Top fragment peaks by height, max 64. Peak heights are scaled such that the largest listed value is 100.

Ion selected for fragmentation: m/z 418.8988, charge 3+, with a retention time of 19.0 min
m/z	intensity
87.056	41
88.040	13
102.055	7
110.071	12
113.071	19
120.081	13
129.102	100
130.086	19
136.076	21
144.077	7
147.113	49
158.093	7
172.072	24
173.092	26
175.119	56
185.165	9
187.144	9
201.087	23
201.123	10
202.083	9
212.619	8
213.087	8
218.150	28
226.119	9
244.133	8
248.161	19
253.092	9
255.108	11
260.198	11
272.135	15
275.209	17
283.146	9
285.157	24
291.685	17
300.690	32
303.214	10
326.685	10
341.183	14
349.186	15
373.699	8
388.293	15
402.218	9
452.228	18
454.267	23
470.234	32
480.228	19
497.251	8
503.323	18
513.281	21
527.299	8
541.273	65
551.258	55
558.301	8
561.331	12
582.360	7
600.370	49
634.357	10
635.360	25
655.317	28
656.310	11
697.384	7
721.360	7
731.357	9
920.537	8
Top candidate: DRPTANPDKIK
Confidence: 99%
Not ruled out: none
Mods: none | Monoisotopic mass: 1253.6728 Da | Mass error: +1.4 ppm | Share of listed intensity explained: 50% | Backbone bonds with an ion: 8 of 10 | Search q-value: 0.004 | Source protein: Translation initiation factor IF-2 (infB, A0ABU7IP57) | Protein positions: 502-512
Fragment ions:
  129.102 y1-H2O
  541.273 b5
  600.370 y5
  147.113 y1
  87.056 Imm-N
  300.690 y5(2+)
  470.234 b4
  655.317 b6
  454.267 int. PDKI
  513.281 a5
  130.086 y1-NH3
  452.228 b4-H2O
  503.323 y4
  291.685 y5-H2O(2+)
  388.293 y3
  272.135 b2
  341.183 int. PDK
  88.040 a1
  561.331 y10-H2O(2+)
  255.108 b2-NH3
  260.198 y2
  697.384 y6-NH3
  582.360 y5-H2O

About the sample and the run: The sample material stems from Maribacter sp. MAR_2009_72. Sample details: strain: MAR_2009_72 (DSM 29384); material: cells; medium: HaHa_100V with 0.3 g/L casamino acids; treatment: galactose; dose: 2 g/L; time: harvest at OD600 0.25. Protein cleavage by trypsin. For these measurements the instrument was Q Exactive HF and fragmentation was done by HCD.